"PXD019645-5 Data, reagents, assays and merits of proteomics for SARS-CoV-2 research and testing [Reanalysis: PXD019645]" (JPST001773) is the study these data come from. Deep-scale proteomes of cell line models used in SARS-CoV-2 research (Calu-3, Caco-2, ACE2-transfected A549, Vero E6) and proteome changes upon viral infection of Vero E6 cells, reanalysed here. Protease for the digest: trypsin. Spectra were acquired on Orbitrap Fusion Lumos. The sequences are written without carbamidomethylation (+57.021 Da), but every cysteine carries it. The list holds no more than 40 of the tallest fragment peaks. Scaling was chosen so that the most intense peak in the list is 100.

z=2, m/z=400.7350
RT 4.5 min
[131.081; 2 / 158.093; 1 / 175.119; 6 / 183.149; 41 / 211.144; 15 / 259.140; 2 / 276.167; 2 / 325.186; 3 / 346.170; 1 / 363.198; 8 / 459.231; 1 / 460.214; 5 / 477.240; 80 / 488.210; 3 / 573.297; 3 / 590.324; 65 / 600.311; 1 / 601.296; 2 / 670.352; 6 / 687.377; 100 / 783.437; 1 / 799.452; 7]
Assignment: LPINSTR
Assignment confidence: high, 99%
PTMs: none
Calculated mass: 799.4552 Da
Mass error: +0.3 ppm
Share of listed intensity explained: 96%
Bond coverage: 6 of 6
Neutral mass: 799.455 Da
Identified fragments:
* 158.093 = y1-NH3
* 175.119 = y1
* 183.149 = a2
* 211.144 = b2
* 259.140 = y2-NH3
* 276.167 = y2
* 325.186 = int(PIN)
* 346.170 = y3-NH3
* 363.198 = y3
* 459.231 = y4-H2O
* 460.214 = y4-NH3
* 477.240 = y4
* 573.297 = y5-NH3
* 590.324 = y5
* 670.352 = y6-NH3
* 687.377 = y6